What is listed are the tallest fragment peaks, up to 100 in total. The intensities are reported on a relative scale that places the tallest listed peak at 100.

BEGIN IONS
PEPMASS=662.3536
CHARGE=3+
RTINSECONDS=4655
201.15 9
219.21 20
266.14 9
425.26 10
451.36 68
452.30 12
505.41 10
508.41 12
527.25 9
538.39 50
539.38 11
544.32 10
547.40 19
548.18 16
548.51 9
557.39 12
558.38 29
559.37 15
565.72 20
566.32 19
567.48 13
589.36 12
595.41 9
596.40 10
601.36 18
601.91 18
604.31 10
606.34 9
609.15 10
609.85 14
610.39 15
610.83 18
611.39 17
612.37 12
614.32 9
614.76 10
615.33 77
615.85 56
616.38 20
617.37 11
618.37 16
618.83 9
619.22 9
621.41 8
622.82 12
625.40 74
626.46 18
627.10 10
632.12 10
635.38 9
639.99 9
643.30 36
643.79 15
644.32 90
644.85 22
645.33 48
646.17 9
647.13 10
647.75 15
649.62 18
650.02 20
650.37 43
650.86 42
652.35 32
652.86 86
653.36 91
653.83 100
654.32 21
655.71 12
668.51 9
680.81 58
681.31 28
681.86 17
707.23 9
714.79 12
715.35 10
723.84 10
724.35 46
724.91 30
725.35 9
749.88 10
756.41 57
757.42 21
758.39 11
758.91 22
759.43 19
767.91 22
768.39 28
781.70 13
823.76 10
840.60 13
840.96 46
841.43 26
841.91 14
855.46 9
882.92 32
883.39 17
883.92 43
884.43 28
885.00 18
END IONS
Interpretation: K[+304.2054]AYGGAYDVMSSK[+304.2054]
Confidence: fairly high
Also possible: [+304.2054]-KAYGGAYDVMSSK[+304.2054] - very low
Chemical formula: C74[13C]14H141N21[15N]2O26S
Backbone bonds with an ion: 6 of 12
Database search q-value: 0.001
Protein's organism: Homo sapiens
Ion assignments for the leading candidate: 451.36 = y1 +K[+304.2054]; 538.39 = y2 +S; 625.40 = y3 +S; 756.41 = y4 +M; 855.46 = y5 +V; 508.41 = b7++; 615.33 = b9++ +DV; 680.81 = b10++ +M; 724.35 = b11++ +S; 650.37 = b3-NH3; 767.91 = b12++ or y12-H2O++; 452.30 = y1 isotope; 539.38 = y2 isotope; 626.46 = y3 isotope; 757.42 = y4 isotope

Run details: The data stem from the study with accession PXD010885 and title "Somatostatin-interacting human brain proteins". Organism: Homo sapiens. Conditions of this sample: material: brain frontal lobe extract; clinical group: non-dementia postmortem; extract: streptavidin affinity capture eluate with biotinylated somatostatin peptide baits; mixed baits: SST28, SST14, SST14Δ7–10 control. Enzyme used for proteolysis: trypsin. Measured on Orbitrap Fusion ETD (CID). MS2 resolution: low (0.5 m/z tolerance).